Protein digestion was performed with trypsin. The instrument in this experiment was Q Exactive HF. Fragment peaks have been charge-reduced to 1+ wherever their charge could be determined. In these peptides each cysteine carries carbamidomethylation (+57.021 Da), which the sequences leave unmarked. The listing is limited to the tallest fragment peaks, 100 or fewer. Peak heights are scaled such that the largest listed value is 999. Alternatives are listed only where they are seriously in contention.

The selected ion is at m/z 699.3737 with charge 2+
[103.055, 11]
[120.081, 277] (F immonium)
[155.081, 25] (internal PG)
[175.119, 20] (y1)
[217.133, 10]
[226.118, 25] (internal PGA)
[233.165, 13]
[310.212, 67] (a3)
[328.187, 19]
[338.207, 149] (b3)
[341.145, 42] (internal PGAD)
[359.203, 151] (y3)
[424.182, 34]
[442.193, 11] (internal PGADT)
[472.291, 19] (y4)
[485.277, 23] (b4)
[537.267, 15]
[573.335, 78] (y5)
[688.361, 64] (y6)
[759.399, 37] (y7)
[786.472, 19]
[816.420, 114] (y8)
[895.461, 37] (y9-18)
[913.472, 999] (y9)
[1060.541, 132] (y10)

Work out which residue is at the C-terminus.
Arginine, written R.

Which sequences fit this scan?
[Gln->pyro-Glu]-QLIFPGADTIPSR
Certainty: 99%

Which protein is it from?
Protein PARALOG OF AIPP2 (PAIPP2, F4KE59), residues 787 to 799; number of other genes with the same peptide: 2.